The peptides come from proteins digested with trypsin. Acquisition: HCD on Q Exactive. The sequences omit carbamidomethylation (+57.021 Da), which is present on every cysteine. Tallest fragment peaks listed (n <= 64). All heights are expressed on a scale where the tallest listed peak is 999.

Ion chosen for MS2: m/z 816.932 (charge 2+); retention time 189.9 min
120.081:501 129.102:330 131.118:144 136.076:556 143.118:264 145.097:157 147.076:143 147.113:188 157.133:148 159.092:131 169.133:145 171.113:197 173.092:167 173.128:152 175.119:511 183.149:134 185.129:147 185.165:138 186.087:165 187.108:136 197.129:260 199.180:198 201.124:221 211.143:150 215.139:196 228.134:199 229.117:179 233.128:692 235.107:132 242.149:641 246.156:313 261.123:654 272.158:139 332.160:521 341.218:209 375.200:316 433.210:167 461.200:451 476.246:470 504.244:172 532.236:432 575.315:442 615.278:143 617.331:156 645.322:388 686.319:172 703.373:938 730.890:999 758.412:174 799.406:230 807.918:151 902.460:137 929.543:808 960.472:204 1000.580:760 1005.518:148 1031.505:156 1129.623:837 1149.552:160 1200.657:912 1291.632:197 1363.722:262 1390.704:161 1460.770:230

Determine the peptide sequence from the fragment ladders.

The precursor's neutral mass is 1631.849 Da, given m/z 816.932 and charge 2+.

Take water plus a proton (19.018) as the start and read the y series from the C-terminus:
y1 175.119: +156.101 = R
y2 246.156: +71.037 = A
y3 375.200: +129.044 = E
y4 476.246: +101.046 = T
y5 575.315: +99.069 = V
y6 703.373: +128.058 = Q
y8 929.543: +226.170 = a gap consistent with L/I + L/I
y9 1000.580: +71.037 = A
y10 1129.623: +129.043 = E
y11 1200.657: +71.034 = A
y12 1363.722: +163.065 = Y
y13 1460.770: +97.048 = P
Whole peptide (MH+) minus the last y ion: 172.09 = a mass that would fit A + T

Series: b; read from: N-terminus; start: a proton (1.007):
b2 173.092: +172.085 = a mass that would fit A + T
b4 433.210: +260.118 = a mass that would fit L/I + M(+15.99), or P + Y
b5 504.244: +71.034 = A

Sequence with mass gaps: [gap 172.085]PYAEA[gap 226.170]QVTEAR.

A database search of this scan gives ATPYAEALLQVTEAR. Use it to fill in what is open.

AT weighs 172.085, for the gap of 172.085.
LL weighs 226.168, for the gap of 226.170.
Calculated mass 1631.852 Da; observed 1631.849 Da.

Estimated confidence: 0.99
Matched peaks: [(175.119, "y_1 +R"), (246.156, "y_2 +A"), (375.200, "y_3 +E"), (476.246, "y_4 +T"), (575.315, "y_5 +V"), (703.373, "y_6 +Q"), (929.543, "y_8 +LL"), (1000.580, "y_9 +A"), (1129.623, "y_10 +E"), (1200.657, "y_11 +A"), (1363.722, "y_12 +Y"), (1460.770, "y_13 +P"), (730.890, "y_13^2"), (173.092, "b_2 +AT"), (433.210, "b_4 +PY"), (504.244, "b_5 +A"), (615.278, "b_6-18"), (686.319, "b_7-18"), (799.406, "b_8-18"), (145.097, "a_2"), (242.149, "a_3"), (157.133, "AL-28 internal"), (173.128, "VT-28 internal"), (185.129, "AL internal"), (201.124, "VT internal"), (228.134, "QV internal"), (233.128, "PY-28 internal"), (235.107, "YA internal"), (261.123, "PY internal"), (332.160, "PYA internal"), (341.218, "LQV internal"), (461.200, "PYAE internal"), (645.322, "PYAEAL internal"), (136.076, "imm. Y")]